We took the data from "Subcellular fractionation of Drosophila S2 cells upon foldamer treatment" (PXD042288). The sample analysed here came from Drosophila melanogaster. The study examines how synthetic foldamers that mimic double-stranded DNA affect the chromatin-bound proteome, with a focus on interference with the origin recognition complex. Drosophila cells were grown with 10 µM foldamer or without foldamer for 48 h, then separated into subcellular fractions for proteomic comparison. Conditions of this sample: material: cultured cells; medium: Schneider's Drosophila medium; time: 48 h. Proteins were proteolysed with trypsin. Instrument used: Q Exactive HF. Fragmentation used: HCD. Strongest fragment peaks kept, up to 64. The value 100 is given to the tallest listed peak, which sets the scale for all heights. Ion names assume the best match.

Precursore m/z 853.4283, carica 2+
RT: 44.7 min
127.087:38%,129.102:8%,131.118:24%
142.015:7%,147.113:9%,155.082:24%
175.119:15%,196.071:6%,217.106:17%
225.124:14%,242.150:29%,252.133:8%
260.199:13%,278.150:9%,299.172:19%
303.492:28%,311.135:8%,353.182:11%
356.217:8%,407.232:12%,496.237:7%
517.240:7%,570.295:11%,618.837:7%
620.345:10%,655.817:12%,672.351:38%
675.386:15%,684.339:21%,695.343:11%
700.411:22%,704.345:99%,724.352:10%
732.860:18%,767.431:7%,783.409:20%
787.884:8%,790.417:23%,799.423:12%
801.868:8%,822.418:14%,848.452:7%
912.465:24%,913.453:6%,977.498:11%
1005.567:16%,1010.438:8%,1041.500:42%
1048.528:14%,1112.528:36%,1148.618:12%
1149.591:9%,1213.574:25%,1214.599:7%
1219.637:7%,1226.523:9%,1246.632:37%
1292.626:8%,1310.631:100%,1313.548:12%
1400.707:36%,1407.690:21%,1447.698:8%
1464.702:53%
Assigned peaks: {"y1": 147.113, "y2": 260.199, "y3": 407.232, "y4": 570.295, "y5": 684.339, "y6": 783.409, "y8": 1041.500, "y9": 1112.528, "y10": 1213.574, "y11": 1310.631, "y11²⁺": 655.817, "y12": 1407.690, "y12²⁺": 704.345, "y13": 1464.702, "y13²⁺": 732.860, "b2": 242.150, "b3": 299.172, "y1-H2O": 129.102, "y5-CH4SO": 620.345, "y7-CH4SO": 848.452, "y8-CH4SO": 977.498, "y9-CH4SO": 1048.528, "y11-CH4SO": 1246.632, "y11-H2O": 1292.626, "y12-CH4SO²⁺": 672.351, "y12-H2O²⁺": 695.343, "y13-CH4SO": 1400.707, "y13-NH3": 1447.698, "y13-NH3²⁺": 724.352, "y14-H2O²⁺": 787.884, "b2-NH3": 225.124, "internal GP-CO": 127.087, "internal GP": 155.082, "internal GPP": 252.133, "internal GPPT": 353.182, "internal PPTAE": 496.237}
Leading candidate: LQGPPTAEEVNYM(ox)LK (confidence 99%)
Chemical formula: C75H120N18O25S
Calculated monoisotopic mass: 1704.8393 Da
Bonds covered: 12 of 14
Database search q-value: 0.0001